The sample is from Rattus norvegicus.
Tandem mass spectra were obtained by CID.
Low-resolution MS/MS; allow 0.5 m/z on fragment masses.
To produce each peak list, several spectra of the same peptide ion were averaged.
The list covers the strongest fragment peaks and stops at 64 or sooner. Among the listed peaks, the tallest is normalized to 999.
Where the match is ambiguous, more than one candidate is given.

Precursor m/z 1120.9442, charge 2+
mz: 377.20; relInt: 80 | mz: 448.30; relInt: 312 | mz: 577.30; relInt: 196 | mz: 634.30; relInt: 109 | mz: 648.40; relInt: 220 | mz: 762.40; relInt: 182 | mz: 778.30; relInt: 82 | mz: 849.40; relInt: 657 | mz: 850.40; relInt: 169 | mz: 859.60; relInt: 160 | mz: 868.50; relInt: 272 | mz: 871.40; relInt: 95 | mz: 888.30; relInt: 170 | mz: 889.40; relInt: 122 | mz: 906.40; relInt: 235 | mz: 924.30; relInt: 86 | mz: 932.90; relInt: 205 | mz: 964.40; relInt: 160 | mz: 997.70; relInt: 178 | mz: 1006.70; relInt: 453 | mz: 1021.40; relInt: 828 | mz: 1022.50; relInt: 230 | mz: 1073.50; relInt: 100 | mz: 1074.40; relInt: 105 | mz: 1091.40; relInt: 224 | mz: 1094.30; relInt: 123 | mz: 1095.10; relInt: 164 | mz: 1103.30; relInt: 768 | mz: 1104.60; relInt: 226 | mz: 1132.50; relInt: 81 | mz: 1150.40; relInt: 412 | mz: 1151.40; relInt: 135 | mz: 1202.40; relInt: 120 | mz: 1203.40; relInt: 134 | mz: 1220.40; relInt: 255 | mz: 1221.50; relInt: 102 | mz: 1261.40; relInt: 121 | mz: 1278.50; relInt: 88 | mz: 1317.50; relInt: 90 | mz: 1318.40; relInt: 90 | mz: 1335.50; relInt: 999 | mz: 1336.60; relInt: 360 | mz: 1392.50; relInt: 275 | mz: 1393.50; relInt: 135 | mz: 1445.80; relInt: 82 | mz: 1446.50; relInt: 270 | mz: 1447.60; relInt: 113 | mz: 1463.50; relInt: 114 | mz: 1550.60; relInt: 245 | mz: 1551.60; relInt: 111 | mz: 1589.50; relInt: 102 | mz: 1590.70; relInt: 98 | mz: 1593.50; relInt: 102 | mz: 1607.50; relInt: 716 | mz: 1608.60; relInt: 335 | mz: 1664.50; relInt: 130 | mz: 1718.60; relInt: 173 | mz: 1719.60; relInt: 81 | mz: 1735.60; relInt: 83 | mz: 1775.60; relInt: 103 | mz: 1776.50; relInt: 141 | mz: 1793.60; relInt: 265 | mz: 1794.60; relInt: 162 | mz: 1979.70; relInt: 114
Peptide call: NDFEQGSQGQEGDSNAEGEDK, secure
Modifications: none
Formula: C87H129N27O43
Theoretical neutral mass: 2239.8738 Da
Share of listed intensity explained: 84%
Source protein: SPARC-like protein 1 (Sparcl1, P24054)
Residues: 246-266
Residues whose order the peaks leave open: N1-D2, G18-E19, D20-K21
Fragment ions: 377.20: b3, 448.30: y4, 577.30: y5, 634.30: b5, 648.40: y6, 762.40: y7, 778.30: b7, 849.40: y8, 850.40: y8 isotope, 868.50: y17++, 888.30: b8-H2O, 906.40: b8, 932.90: y18++, 964.40: y9, 1006.70: y19++, 1021.40: y10, 1022.50: y10 isotope, 1073.50: b10-H2O, 1074.40: b10-NH3, 1091.40: b10, 1132.50: y11-H2O, 1150.40: y11, 1151.40: y11 isotope, 1202.40: b11-H2O, 1203.40: b11-NH3, 1220.40: b11, 1221.50: b11 isotope, 1261.40: y12-NH3, 1278.50: y12, 1317.50: y13-H2O, 1318.40: y13-H2O isotope, 1335.50: y13, 1336.60: y13 isotope, 1392.50: b13, 1393.50: b13 isotope, 1446.50: y14-NH3, 1447.60: y14-NH3 isotope, 1463.50: y14, 1550.60: y15, 1551.60: y15 isotope, 1593.50: b15, 1607.50: y16, 1608.60: y16 isotope, 1664.50: b16, 1718.60: y17-NH3, 1719.60: y17-NH3 isotope, 1735.60: y17, 1775.60: b17-H2O, 1776.50: b17-NH3, 1793.60: b17, 1794.60: b17 isotope, 1979.70: b19